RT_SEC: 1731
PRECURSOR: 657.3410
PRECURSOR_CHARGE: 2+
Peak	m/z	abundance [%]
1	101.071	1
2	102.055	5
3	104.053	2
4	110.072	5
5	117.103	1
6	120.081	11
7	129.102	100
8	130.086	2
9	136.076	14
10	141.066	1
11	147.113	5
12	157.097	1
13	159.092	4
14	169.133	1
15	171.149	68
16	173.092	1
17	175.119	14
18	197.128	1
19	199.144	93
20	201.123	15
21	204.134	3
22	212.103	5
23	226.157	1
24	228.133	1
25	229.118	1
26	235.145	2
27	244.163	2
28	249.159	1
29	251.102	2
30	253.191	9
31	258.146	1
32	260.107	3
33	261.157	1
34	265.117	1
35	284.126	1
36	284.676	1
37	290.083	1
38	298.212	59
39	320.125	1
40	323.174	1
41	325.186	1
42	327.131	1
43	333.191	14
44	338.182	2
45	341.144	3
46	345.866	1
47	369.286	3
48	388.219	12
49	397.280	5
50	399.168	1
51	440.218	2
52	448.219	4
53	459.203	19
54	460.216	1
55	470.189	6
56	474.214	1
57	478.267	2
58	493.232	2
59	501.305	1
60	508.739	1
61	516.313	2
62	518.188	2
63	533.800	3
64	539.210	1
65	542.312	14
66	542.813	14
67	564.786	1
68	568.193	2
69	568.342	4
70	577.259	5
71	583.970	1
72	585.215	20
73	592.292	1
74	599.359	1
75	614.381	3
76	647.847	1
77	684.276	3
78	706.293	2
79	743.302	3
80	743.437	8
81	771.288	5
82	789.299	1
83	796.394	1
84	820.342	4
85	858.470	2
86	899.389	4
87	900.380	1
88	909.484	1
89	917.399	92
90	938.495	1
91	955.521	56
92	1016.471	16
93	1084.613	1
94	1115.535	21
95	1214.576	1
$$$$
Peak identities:
- 147.11: y1
- 333.19: y2
- 448.22: y3
- 577.26: y4
- 820.34: y6
- 917.40: y7
- 459.20: y7^2+
- 1016.47: y8
- 508.74: y8^2+
- 1115.54: y9
- 199.14: b2
- 298.21: b3
- 397.28: b4
- 129.10: y1-H2O
- 130.09: y1-NH3
- 899.39: y7-H2O
- 900.38: y7-NH3
- 171.15: a2
- 369.29: a4
- 169.13: internal-VP-CO
- 197.13: internal-VP
- 212.10: internal-PN
- 341.14: internal-PNE
- 470.19: internal-PNEE
- 585.22: internal-PNEED
- 771.29: internal-PNEEDW
- 102.06: immonium E
- 159.09: immonium W
First choice: VVVVPNEEDWK (high)
PTMs: none; Molecular formula: C60H92N14O19; Monoisotopic mass: 1312.6663 Da; Source protein: Heterogeneous nuclear ribonucleoprotein U-like protein 2 (HNRNPUL2, Q1KMD3); Neutral mass: 1312.667 Da; Order not fixed by the main ion series: N6-E7

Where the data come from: Organism of origin: Homo sapiens. Sample conditions: run type: fraction series; strain: Hep3B; material: cells; health: hepatocellular carcinoma; method: Q Exactive, data-dependent LC-MS/MS; fraction: fraction 1. Frag. method: HCD.